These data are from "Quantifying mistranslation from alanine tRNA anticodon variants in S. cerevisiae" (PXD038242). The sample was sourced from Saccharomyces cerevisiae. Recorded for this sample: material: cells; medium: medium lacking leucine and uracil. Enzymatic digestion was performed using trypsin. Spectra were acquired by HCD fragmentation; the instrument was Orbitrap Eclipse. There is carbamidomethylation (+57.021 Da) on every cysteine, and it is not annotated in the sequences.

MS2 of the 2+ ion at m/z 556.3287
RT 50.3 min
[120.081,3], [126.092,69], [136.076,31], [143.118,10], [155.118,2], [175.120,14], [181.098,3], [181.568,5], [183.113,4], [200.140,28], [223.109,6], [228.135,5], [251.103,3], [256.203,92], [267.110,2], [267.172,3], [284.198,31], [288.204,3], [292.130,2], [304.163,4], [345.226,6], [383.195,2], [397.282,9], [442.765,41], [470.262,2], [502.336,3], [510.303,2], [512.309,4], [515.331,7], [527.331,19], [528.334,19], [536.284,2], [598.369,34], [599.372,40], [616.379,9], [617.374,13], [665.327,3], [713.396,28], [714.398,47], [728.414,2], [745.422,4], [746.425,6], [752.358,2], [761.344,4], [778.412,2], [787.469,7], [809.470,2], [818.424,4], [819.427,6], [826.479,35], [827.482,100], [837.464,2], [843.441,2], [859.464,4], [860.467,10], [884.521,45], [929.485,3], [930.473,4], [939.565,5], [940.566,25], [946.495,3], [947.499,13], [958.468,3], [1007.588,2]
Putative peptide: NLPK[Acetyl]DITLR [very high]
PTMs: acetylation on K4 | Molecular formula: C49H86N14O15 | Error: +2.8 ppm | Bonds covered: 5 of 8 | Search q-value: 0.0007 | Protein's organism: Saccharomyces cerevisiae | Order not shown by the fragments: N1-L2, K4-D5, I6-T7
Peaks accounted for:
K(ac)-17 immonium 126.092
K(ac) immonium 143.118
y1 175.120
a2 200.140
b2 228.135
y2 288.204
y7(2+) 442.765
y4 502.336
y6 787.469
y7 884.521